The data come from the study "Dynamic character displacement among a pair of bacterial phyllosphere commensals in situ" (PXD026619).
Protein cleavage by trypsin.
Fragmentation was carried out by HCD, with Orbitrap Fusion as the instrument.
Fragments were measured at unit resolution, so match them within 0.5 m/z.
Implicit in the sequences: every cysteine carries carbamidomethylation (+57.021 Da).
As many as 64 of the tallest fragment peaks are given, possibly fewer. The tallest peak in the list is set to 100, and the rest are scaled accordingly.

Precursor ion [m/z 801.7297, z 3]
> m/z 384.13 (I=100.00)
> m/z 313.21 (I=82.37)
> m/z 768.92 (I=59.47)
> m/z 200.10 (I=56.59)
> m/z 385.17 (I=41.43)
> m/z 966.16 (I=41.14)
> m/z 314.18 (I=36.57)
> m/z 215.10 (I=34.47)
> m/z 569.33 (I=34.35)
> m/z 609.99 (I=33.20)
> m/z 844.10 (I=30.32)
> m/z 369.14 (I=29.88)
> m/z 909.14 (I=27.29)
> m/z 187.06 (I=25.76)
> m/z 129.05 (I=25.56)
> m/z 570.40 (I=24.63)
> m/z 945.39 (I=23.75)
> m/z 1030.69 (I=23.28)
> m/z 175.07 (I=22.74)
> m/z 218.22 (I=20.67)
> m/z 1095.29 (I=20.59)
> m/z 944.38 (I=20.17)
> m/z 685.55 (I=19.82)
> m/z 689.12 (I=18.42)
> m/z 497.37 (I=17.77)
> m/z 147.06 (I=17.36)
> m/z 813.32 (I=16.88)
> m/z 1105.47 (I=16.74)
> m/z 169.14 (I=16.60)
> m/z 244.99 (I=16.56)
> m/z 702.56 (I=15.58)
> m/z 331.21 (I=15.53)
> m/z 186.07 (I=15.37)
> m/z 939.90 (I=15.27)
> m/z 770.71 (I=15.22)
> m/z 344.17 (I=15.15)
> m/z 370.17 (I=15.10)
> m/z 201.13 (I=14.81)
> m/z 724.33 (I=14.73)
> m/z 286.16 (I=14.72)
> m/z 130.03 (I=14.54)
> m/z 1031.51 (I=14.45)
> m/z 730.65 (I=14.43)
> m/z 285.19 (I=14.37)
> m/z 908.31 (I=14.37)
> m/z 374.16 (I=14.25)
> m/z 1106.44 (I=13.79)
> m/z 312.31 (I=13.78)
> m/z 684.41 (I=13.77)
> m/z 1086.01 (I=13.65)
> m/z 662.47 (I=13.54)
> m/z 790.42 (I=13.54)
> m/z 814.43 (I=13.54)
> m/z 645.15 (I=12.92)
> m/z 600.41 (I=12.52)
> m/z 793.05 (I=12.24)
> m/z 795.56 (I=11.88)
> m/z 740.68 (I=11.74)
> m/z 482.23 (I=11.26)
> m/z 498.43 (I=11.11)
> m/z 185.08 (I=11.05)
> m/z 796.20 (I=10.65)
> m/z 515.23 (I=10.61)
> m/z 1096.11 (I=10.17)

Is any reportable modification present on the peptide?
Modifications to report: none.

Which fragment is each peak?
{"y4-H2O": 384.13, "y3-H2O": 313.21, "y19^3": 768.92, "y2-H2O": 200.10, "y16^2": 966.16, "b2": 215.10, "y14^2": 844.10, "a2": 187.06, "b15^2": 945.39, "y17^2": 1030.69, "y2": 218.22, "y18^2": 1095.29, "y12^2": 689.12, "y5-H2O": 497.37, "y1": 147.06, "y3": 331.21, "y13^2": 770.71, "b3": 344.17, "y18^3": 730.65, "y6": 662.47, "y7": 790.42, "y5": 515.23}

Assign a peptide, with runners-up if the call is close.
VDEEDEFYKNTQDKFLAIAK
Conf.: confident
Not ruled out: none close